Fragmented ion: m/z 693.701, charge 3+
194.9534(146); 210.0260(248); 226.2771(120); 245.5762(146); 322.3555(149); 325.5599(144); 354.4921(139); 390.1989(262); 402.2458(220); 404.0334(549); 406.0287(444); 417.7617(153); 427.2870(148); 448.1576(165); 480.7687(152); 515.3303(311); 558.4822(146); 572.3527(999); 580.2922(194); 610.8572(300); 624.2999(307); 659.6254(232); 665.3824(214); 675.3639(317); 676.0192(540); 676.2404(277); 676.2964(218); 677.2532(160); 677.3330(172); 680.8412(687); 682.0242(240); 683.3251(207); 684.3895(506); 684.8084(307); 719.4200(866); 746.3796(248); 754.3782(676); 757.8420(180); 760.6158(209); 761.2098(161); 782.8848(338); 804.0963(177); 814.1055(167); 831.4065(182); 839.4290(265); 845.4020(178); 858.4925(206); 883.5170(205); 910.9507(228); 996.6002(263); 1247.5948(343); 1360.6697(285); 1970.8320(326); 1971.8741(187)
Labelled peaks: y3 = 402.2458, y4 = 515.3303, y5 = 572.3527, y6 = 719.4200, b12 = 1247.5948, b13 = 1360.6697
Rank 1: IGVITYDNENAGLFGINLR
Est. probability: 0.90
Could also be: none
Monoisotopic mass: 2078.0797 Da
Intensity explained: 20%
Cleavages seen: 5 of 18
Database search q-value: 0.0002
Organism: Staphylococcus aureus
Termini: one end was not made by the enzyme
Residues the ladder does not order: I1-G12, N17-R19

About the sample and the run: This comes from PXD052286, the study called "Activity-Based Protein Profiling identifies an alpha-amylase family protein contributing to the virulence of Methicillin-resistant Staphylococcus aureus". The sample originates from Staphylococcus aureus. Recorded for this sample: strain: USA300 JE2; material: cells; medium: tryptic soy agar with 100 mM MgCl2; time: 24 h growth; extract: streptavidin enrichment of probe-labelled proteins. enzyme=trypsin. Instrument used: LTQ Orbitrap. Fragmentation used: CID.